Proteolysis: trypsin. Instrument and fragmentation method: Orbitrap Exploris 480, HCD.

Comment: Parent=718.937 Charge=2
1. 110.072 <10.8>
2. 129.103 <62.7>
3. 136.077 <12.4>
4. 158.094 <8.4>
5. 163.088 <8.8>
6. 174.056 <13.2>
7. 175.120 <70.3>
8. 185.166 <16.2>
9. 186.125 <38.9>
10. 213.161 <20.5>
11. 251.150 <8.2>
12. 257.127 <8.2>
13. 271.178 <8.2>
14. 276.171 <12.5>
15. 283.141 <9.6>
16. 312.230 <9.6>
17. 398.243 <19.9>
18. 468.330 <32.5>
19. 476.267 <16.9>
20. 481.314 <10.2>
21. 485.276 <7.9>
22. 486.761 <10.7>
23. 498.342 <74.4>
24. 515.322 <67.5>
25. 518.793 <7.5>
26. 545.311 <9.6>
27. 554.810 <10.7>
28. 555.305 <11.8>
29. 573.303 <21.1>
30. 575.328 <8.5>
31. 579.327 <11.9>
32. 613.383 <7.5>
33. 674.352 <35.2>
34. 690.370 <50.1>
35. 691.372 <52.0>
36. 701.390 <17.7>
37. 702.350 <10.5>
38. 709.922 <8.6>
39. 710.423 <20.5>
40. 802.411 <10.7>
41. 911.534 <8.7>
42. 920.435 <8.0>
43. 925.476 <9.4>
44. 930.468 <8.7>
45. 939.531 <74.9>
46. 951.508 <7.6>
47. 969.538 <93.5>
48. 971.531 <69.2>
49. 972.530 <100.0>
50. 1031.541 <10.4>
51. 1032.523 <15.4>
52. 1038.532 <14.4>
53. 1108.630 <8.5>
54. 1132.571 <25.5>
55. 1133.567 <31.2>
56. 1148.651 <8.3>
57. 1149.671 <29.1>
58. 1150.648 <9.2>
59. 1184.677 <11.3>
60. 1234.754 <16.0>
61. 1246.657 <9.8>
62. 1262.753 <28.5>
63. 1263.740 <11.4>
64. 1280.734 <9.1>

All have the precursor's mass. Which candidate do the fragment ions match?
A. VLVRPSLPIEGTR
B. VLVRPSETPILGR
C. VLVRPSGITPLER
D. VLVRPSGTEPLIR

Selected: D, VLVRPSGTEPLIR. For the b and y ions, the match counts are 8 for A, 7 for B, 7 for C and 12 for D.

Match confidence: 99%
Fragment assignments: y1-17 158.094 | y1 175.120 | a2 185.166 | b2 213.161 | y2-17 271.178 | b3 312.230 | b4 468.330 | y9-18(2+) 476.267 | y4-17 481.314 | y9(2+) 485.276 | y4 498.342 | b10(2+) 518.793 | y10-17(2+) 554.810 | b11(2+) 575.328 | precursor-18(2+) 709.922 | precursor-17(2+) 710.423 | a9 911.534 | b9 939.531 | y9 969.538 | y10-17 1108.630 | b11 1149.671 | a12 1234.754 | b12 1262.753